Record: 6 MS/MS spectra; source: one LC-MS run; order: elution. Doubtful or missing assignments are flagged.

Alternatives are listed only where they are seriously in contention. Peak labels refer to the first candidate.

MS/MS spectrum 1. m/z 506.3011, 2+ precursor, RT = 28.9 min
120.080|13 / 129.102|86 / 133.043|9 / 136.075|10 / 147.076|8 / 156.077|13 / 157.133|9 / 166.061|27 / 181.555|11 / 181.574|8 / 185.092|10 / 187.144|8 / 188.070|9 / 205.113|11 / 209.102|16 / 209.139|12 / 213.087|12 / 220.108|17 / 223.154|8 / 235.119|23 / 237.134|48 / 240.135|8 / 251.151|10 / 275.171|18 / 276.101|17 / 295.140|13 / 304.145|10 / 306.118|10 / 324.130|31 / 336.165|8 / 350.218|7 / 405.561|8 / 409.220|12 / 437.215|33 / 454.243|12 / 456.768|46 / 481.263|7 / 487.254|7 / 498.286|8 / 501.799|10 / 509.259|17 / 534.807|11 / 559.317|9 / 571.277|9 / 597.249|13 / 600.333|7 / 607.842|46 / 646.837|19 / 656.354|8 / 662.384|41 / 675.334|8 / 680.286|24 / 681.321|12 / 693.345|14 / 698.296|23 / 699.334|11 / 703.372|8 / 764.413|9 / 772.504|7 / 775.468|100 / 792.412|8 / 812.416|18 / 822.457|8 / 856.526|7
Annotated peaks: 209.14 [a2], 237.13 [b2], 350.22 [b3], 456.77 [y8 2+], 662.38 [y6], 775.47 [y7]
Leading candidate: VHIVRSTSL (prob. 0.70); alternatively other (prob. 0.30)

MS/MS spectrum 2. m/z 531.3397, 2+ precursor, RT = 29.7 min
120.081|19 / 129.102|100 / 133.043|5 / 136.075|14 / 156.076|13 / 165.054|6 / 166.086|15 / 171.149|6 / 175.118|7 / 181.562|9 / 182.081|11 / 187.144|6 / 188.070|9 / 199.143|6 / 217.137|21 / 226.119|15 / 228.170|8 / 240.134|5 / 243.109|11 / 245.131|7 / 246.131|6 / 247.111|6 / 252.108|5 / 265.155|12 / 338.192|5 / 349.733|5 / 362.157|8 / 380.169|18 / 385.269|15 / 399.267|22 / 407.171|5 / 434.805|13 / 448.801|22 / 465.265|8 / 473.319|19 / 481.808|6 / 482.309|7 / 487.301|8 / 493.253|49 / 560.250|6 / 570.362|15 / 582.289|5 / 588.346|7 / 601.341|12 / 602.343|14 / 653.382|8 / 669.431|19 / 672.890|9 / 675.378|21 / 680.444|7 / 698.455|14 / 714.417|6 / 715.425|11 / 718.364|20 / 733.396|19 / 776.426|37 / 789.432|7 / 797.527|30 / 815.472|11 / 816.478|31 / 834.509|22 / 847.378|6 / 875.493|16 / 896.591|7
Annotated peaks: 120.08 [immonium F], 166.09 [y1], 228.17 [b2], 265.16 [y2], 349.73 [b6 2+], 399.27 [b7 2+], 448.80 [b8 2+], 481.81 [y8 2+], 482.31 [y8 2+ 13C], 680.44 [b6-H2O], 698.46 [b6], 797.53 [b7], 834.51 [y7], 896.59 [b8]
Leading candidate: VKKDKVVVF (prob. 0.80); alternatively other (prob. 0.20)

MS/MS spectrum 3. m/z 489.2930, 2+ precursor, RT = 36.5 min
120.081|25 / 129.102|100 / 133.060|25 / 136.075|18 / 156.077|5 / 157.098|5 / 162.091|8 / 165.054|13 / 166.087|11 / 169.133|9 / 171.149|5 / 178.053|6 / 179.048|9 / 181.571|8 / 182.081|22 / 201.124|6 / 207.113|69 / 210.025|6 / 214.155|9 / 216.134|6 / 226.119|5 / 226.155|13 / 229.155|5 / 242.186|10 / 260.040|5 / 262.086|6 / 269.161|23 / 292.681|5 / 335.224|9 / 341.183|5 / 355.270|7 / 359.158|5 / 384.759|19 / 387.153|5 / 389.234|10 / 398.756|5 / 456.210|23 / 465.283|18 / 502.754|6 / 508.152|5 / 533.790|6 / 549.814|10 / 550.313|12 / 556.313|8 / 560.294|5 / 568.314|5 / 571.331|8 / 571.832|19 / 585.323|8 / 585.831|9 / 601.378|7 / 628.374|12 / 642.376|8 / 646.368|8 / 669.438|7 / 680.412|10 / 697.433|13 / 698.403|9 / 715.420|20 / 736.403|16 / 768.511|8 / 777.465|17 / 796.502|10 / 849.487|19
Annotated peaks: 136.08 [immonium Y], 182.08 [y1], 242.19 [b2], 292.68 [b5 2+], 398.76 [b7 2+], 669.44 [a6], 680.41 [b6-NH3], 697.43 [b6], 736.40 [y6], 768.51 [a7], 796.50 [b7], 849.49 [y7]
Leading candidate: KLARDLVY (prob. 0.90)
Molecular formula: C45H76N12O12
Theoretical neutral mass: 976.5706 Da
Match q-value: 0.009
Species: Homo sapiens

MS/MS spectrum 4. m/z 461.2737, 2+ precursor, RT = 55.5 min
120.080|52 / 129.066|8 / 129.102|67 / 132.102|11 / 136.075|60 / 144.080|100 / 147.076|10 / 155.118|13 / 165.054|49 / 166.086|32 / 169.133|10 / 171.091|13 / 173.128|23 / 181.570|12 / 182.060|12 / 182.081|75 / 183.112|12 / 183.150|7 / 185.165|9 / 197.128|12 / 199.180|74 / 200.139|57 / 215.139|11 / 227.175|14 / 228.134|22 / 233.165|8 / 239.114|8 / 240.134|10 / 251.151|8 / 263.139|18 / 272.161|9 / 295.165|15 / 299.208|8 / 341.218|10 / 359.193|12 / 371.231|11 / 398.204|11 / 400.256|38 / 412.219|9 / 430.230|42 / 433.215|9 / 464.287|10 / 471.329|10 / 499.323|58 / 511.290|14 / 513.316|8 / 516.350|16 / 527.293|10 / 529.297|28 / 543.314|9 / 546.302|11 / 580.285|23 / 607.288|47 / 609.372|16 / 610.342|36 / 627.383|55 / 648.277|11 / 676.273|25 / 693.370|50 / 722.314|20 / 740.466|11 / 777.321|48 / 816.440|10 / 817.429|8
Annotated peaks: 136.08 [immonium Y], 182.08 [y1], 272.16 [internal SAL], 295.17 [y2], 341.22 [internal LVQ], 371.23 [internal SALV], 400.26 [b4], 471.33 [a5], 499.32 [b5], 609.37 [b6-H2O], 627.38 [b6], 740.47 [b7]
Leading candidate: KSALVQIY (prob. 0.85); alternatively other (prob. 0.15)
Molecular formula: C43H72N10O12
Theoretical neutral mass: 920.5331 Da
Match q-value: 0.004
Species: Homo sapiens

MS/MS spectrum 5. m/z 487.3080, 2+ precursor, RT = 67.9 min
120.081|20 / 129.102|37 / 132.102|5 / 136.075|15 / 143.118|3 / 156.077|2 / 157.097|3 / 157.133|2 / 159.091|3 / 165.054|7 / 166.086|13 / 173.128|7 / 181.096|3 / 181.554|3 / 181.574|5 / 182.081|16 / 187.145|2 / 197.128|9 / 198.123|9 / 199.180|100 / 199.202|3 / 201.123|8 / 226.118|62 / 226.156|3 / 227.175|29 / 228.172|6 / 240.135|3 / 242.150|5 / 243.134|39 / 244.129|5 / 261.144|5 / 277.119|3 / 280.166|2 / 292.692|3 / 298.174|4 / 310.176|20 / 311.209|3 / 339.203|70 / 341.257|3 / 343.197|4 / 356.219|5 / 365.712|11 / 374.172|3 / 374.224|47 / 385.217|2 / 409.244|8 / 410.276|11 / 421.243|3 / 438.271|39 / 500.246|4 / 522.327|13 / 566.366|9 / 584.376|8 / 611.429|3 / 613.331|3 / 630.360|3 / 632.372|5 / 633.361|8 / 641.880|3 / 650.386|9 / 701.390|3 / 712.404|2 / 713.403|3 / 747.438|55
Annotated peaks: 136.08 [immonium Y], 182.08 [y1], 198.12 [internal PQ-CO], 199.18 [a2], 226.12 [internal PQ], 227.18 [b2], 228.17 [internal VK], 242.15 [internal QI], 310.18 [y2], 339.20 [internal IPQ], 341.26 [internal IVK], 365.71 [y6-NH3 2+], 374.22 [y6 2+], 409.24 [y3], 438.27 [internal PQIV], 522.33 [y4], 566.37 [internal PQIVK], 633.36 [y5-NH3], 650.39 [y5], 747.44 [y6]
Leading candidate: IIPQIVKY (prob. 0.98)
Molecular formula: C48H80N10O11
Theoretical neutral mass: 972.6008 Da
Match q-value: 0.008
Species: Homo sapiens

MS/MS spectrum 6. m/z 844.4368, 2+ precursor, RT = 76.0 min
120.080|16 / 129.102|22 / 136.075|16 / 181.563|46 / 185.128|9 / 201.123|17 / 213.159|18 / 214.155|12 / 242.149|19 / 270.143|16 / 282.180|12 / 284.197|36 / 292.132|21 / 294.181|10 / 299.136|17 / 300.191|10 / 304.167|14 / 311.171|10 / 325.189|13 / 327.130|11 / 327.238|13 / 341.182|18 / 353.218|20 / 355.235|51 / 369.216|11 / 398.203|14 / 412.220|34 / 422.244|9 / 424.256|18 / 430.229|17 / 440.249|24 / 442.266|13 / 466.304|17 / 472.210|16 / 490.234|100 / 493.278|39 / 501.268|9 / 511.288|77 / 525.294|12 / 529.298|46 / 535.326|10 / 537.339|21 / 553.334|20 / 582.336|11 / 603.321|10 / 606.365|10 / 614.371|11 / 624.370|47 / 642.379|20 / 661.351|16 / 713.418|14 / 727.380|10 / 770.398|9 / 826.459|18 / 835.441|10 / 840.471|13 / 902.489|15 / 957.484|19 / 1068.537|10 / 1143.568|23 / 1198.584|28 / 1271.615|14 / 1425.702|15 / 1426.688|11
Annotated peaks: -
Leading candidate: no confident match

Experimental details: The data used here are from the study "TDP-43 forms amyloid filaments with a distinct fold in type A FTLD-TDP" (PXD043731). The sample originates from Homo sapiens. Peptides were generated by digestion with chymotrypsin. Instrument: Orbitrap Eclipse; fragmentation: HCD.